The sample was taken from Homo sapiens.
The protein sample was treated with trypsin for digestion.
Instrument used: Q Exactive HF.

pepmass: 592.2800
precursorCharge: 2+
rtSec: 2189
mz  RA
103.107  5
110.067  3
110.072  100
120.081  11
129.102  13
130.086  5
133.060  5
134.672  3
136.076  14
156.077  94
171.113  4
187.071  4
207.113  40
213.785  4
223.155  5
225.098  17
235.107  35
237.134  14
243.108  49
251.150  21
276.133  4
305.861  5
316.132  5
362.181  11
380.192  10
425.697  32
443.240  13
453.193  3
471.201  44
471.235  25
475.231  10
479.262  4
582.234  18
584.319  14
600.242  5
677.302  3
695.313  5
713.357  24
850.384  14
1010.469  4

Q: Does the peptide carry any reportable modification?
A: No, none.

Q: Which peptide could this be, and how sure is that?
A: SFVHLEPMSH [very high, 99%]

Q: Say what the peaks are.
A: 110.07 -> imm(H), 120.08 -> imm(F), 156.08 -> y1, 207.11 -> a2, 223.16 -> int. HL-CO, 225.10 -> y2-H2O, 235.11 -> b2, 237.13 -> int. VH, 243.11 -> y2, 251.15 -> int. HL, 316.13 -> int. PMS, 362.18 -> int. HLE-H2O, 380.19 -> int. HLE, 425.70 -> y7^2, 443.24 -> a4, 453.19 -> y4-H2O, 471.20 -> y4, 471.24 -> b4, 475.23 -> y8^2, 479.26 -> int. VHLE, 582.23 -> y5-H2O, 584.32 -> b5, 600.24 -> y5, 695.31 -> y6-H2O, 713.36 -> b6, 850.38 -> y7, 1010.47 -> b9-H2O

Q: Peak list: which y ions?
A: y1, y2, y4, y5, y7 and y8.